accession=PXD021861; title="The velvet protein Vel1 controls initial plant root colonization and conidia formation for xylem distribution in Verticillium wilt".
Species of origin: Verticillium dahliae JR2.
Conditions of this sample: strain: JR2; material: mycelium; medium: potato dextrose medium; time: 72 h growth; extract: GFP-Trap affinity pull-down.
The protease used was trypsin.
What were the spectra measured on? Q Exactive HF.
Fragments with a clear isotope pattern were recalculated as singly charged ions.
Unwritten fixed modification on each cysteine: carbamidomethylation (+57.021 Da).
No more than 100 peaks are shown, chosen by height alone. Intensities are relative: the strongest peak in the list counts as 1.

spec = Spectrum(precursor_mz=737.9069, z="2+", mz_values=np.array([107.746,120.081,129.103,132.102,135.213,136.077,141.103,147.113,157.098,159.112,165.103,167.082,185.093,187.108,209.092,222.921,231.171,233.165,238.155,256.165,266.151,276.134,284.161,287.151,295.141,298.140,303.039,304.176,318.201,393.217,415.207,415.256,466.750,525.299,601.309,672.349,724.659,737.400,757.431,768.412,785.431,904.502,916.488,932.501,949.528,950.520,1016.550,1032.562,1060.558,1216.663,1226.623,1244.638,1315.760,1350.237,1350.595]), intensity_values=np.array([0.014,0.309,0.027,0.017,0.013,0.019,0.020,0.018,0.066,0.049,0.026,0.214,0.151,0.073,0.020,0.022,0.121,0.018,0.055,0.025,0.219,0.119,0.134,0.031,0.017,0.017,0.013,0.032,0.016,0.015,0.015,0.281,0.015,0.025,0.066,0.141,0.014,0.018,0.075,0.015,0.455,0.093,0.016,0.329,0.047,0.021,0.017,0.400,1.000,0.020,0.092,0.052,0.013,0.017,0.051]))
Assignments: 132.10 is y_1; 231.17 is y_2; 318.20 is y_3; 415.26 is y_4; 304.18 is b_2; 601.31 is b_5; 672.35 is b_6; 785.43 is b_7; 393.22 is b_7²⁺; 932.50 is b_8; 466.75 is b_8²⁺; 1060.56 is b_9; 1244.64 is b_11; 525.30 is y_5-H2O; 287.15 is b_2-NH3; 768.41 is b_7-NH3; 1226.62 is b_11-H2O; 757.43 is a_7; 904.50 is a_8; 1032.56 is a_9; 157.10 is internal-PS-CO; 159.11 is internal-SV-CO; 167.08 is internal-PS-H2O; 185.09 is internal-PS; 187.11 is internal-SV; 266.15 is internal-PSV-H2O; 276.13 is internal-FQ; 284.16 is internal-PSV; 298.14 is internal-APE; 120.08 is immonium F
Potential peptides:
- FRAPEALFQPSVL, probability 99%
Mods: none
Formula: C70H107N17O18
Explained intensity: 89%
Observed mass: 1473.799 Da
Cleavage: one end was not made by the enzyme
Order taken from the database: F1-R2, A3-E5